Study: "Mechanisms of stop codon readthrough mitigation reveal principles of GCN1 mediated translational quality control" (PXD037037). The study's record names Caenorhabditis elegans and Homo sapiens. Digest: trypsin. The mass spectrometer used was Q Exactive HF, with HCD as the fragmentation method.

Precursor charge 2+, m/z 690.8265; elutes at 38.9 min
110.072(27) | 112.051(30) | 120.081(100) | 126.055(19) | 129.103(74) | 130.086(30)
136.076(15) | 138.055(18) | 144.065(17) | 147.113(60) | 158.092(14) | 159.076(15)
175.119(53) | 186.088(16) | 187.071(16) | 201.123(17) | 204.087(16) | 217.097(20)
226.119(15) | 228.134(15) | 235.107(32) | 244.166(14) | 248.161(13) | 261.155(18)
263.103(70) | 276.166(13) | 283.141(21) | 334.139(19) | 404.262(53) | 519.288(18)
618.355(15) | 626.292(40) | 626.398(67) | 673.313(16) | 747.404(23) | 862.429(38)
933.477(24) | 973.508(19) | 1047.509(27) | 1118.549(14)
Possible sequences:
#1 FDANADEVDTRK | very high, 99%
Formula: C57H89N17O23
Error: +4.9 ppm
Bond coverage: 9 of 11
Taxon: Caenorhabditis elegans
Order not fixed by the main ion series: F1-D2, T10-R11
Peaks accounted for: 120.08 = imm. F; 129.10 = y(1)-H2O; 130.09 = y(1)-NH3; 147.11 = y(1); 158.09 = internal-AN-CO; 159.08 = internal-DA-CO; 186.09 = internal-AN; 187.07 = internal-DA; 235.11 = a(2); 263.10 = b(2); 334.14 = b(3); 404.26 = y(3); 519.29 = y(4); 618.36 = y(5); 747.40 = y(6); 862.43 = y(7); 933.48 = y(8); 1047.51 = y(9); 1118.55 = y(10)